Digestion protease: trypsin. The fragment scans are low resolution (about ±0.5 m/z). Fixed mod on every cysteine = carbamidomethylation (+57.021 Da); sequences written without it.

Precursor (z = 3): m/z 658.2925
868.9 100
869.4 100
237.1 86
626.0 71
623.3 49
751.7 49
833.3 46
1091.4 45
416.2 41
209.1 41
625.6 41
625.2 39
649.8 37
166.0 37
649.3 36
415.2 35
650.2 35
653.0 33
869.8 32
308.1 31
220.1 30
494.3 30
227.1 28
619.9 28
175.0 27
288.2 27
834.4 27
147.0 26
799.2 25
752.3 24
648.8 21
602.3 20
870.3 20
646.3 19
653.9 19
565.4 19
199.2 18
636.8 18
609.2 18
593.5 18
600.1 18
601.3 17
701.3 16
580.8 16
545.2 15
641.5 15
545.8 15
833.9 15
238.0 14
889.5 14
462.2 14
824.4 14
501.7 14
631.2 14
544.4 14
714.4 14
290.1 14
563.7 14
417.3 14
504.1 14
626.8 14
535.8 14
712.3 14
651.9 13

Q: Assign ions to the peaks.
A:
ion	m/z
y1 +R	175.0
y4 +GVY	494.3
y5 +E	623.3
y9++	563.7
y11++ +CD	701.3
y12++ +T	751.7
y12+++	501.7
y13++ +Y	833.3
y14++ +A	868.9
y15+++ +H	625.6
b2 +VH	237.1
b3 +A	308.1
b8++	504.1
y13-H2O++	824.4
b3-H2O	290.1
a2	209.1

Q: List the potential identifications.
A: {"VHAYTCDCSQKEGVYR": 0.99}

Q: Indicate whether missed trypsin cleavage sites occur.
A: missed=1; after K11.

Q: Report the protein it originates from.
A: Epidermal retinol dehydrogenase 2 (SDR16C5, Q8N3Y7), residues 92 to 107.